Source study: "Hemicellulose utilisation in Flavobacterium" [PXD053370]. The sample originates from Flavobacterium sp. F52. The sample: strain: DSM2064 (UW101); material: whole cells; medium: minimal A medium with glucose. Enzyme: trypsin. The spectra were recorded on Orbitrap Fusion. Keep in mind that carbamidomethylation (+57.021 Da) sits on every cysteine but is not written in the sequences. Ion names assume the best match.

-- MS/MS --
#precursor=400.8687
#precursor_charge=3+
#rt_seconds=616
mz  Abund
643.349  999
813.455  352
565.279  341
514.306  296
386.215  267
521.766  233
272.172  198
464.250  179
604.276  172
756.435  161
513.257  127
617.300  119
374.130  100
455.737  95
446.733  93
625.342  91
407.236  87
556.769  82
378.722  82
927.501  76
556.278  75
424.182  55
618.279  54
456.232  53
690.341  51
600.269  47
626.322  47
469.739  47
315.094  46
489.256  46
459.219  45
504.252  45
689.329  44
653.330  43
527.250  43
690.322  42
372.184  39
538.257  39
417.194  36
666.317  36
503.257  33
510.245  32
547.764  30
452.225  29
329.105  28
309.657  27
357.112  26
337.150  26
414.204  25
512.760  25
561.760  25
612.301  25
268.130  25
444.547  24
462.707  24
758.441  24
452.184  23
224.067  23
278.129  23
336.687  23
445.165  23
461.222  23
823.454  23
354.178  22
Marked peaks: y2 (272.172); int EKN-H2O (354.178); int EKN (372.184); int SDNG (374.130); y6 2+ (378.722); y3 (386.215); y7 2+ (407.236); b5 (445.165); y8-NH3 2+ (455.737); y8 2+ (464.250); y9-H2O 2+ (512.760); y9-NH3 2+ (513.257); y4 (514.306); y9 2+ (521.766); y10-H2O 2+ (556.278); y10-NH3 2+ (556.769); y10 2+ (565.279); y5-H2O (625.342); y5-NH3 (626.322); y5 (643.349); y6 (756.435); y7 (813.455); y8 (927.501)
Proposed peptides:
1. ASDNGIEKNPR: very high
PTMs: none
Formula: C48H81N17O19
Calculated mass: 1199.5895 Da
Explained intensity: 70%
Protein: SusD family protein (BB050_03802, A0AAC9D554)
Location: 485-495
Neutral mass: 1199.584 Da